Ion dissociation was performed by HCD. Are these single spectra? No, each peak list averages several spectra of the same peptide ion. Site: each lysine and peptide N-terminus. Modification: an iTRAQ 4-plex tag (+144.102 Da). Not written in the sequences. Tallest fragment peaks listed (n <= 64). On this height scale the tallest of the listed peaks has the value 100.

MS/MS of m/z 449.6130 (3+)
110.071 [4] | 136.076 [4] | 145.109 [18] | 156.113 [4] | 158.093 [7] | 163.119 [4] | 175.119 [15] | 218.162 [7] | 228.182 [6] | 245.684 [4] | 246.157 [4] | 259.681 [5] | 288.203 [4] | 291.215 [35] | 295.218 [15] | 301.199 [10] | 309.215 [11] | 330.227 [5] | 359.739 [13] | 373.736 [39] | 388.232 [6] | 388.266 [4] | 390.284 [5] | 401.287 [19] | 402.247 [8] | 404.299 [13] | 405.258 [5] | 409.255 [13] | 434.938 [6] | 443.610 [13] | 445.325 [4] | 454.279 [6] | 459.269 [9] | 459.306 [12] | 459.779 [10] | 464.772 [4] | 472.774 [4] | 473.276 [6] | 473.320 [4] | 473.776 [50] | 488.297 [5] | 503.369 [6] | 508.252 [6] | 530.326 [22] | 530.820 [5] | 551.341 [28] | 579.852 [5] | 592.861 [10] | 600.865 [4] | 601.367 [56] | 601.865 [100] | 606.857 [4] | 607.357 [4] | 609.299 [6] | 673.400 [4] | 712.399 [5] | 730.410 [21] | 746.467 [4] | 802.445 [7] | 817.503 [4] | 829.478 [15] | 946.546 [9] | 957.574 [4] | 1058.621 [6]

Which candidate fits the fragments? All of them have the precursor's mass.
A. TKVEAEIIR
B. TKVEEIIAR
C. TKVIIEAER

TKVEAEIIR, choice A.

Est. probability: 99%
Peak assignments: 145.109 (intact tag); 158.093 (y1-NH3); 175.119 (y1); 218.162 (a1); 246.157 (b1); 259.681 (b2 2+); 288.203 (y2); 309.215 (b3 2+); 373.736 (b4 2+); 401.287 (y3); 409.255 (b5 2+); 443.610 (p-H2O 3+); 464.772 (b6-H2O 2+); 473.776 (b6 2+); 530.326 (y4); 551.341 (y8 2+); 601.367 (y5); 712.399 (y6-H2O); 730.410 (y6); 746.467 (b4); 817.503 (b5); 829.478 (y7); 946.546 (b6)